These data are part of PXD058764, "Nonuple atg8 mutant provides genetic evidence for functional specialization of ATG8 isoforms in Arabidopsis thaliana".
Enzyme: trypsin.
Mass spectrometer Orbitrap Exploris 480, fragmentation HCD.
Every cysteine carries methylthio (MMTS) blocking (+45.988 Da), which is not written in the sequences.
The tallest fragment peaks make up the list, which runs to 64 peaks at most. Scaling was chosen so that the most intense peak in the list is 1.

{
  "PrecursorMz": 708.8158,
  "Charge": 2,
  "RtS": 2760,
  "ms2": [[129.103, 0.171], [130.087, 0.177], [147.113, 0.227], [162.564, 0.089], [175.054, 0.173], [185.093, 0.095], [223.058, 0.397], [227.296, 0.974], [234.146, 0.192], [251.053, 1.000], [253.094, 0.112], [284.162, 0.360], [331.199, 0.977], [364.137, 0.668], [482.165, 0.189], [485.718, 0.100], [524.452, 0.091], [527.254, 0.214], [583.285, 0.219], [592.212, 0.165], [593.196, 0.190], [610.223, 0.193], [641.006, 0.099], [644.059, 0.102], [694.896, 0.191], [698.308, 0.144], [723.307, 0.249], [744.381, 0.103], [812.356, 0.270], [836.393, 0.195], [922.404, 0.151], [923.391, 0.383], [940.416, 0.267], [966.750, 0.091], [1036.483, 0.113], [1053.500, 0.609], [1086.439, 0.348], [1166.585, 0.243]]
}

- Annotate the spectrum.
  y1+ = 147.113, y2+ = 234.146, y3+ = 331.199, y5+ = 583.285, y6+ = 698.308, y7+ = 812.356, y8+ = 940.416, y9+ = 1053.500, y9++ = 527.254, y10+ = 1166.585, b2+ = 251.053, b3+ = 364.137, b9+ = 1086.439, y1-H2O+ = 129.103, y1-NH3+ = 130.087, y8-H2O+ = 922.404, y8-NH3+ = 923.391, a2+ = 223.058, internal PS = 185.093, internal DH = 253.094, internal NDHD = 482.165

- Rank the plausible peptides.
  TCLLQNDHDPSK
Estimated confidence: 0.99
Other contenders: none found